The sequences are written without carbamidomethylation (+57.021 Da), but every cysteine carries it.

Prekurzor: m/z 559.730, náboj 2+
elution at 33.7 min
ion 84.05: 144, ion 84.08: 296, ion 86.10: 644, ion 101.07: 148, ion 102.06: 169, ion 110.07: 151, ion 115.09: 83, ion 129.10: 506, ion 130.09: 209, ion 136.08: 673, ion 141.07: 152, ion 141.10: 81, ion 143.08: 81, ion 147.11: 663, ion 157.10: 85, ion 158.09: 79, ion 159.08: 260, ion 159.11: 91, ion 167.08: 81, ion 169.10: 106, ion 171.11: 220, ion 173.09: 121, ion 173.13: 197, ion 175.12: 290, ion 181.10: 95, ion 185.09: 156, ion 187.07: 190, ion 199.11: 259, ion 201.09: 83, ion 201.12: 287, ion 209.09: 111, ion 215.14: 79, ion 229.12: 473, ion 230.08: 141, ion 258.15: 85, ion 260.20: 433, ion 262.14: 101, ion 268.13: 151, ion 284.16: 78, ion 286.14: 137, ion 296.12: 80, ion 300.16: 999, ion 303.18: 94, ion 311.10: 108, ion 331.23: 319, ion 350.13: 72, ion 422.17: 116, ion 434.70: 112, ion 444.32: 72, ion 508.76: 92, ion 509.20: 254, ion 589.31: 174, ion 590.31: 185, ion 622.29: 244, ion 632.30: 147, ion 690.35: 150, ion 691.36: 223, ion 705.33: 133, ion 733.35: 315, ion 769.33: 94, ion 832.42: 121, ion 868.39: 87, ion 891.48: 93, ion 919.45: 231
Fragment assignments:
m/z 147.11: y1
m/z 262.14: y2
m/z 422.17: y3
m/z 509.20: y4
m/z 622.29: y5
m/z 769.33: y6
m/z 187.07: b2
m/z 350.13: b3
m/z 129.10: y1-H2O
m/z 130.09: y1-NH3
m/z 705.33: y6-CH4SO
m/z 159.08: a2
m/z 84.05: E-H2O immonium
m/z 84.08: K-NH3 immonium
m/z 86.10: L/I immonium
m/z 102.06: E immonium
m/z 136.08: Y immonium
Proposed sequence: GEYM[Oxidation]ISCDK
Probability correct: 0.99
Modifications: oxidation on M4
Calculated mass: 1117.4420 Da
Matched intensity: 37%
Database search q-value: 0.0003
Protein: Aspartic protease 4 (asp-4, Q21966)
Observed mass: 1117.445 Da
Stretches of unproven order: G1-E2

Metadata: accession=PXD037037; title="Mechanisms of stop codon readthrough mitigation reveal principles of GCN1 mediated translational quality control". The study's record names Caenorhabditis elegans and Homo sapiens. Digested with trypsin. Spectra from Q Exactive HF, fragmentation method HCD.